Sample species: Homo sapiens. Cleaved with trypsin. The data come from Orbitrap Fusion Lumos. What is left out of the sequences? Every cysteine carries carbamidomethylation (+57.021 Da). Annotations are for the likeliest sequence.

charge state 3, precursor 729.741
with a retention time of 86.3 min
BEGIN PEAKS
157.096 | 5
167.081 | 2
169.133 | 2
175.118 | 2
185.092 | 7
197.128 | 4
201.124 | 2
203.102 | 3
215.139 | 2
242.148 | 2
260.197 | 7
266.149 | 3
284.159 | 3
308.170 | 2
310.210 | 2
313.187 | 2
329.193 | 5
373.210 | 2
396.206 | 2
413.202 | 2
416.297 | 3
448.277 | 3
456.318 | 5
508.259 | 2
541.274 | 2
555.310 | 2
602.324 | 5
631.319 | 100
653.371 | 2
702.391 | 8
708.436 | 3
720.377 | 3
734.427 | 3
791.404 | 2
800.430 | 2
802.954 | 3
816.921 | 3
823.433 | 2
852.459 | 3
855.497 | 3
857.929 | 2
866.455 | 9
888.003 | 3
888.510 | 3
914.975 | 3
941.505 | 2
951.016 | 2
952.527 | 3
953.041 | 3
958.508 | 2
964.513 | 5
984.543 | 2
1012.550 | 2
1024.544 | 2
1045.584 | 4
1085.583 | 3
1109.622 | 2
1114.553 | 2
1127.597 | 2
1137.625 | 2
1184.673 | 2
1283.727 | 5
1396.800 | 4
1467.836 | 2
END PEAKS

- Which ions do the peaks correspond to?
  y2 260.20; y4 456.32; y10 1085.58; y11 1184.67; y12 1283.73; y13 1396.80; y14 1467.84; y14^2 734.43; y15^2 802.95; y17^2 888.00; y18^2 952.53; y20^2 1045.58; b2 185.09; b3 284.16; b4 413.20; b7 720.38; b8 791.40; b8^2 396.21; b16^2 816.92; b17^2 866.46; b18^2 914.98; b19^2 964.51; b2-18 167.08; b3-18 266.15; b17-17^2 857.93; b20-17^2 1012.55; a2 157.10; GLH internal 308.17; PVI internal 310.21; y17^2 isotope 888.51

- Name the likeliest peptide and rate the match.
  PSVEGLHAIVVSDRDGVPVIK
Reliability: 99%
Runners-up: nothing close

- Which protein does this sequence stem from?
  Ragulator complex protein LAMTOR3 (LAMTOR3, Q9UHA4), residues 14 to 34.

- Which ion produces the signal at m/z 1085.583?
  Ion y10 is the peak at m/z 1085.583: the last 10 residues (SDRDGVPVIK), charge 1+.

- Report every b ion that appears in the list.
  b2, b3, b4, b7, b8, b16, b17, b18 and b19.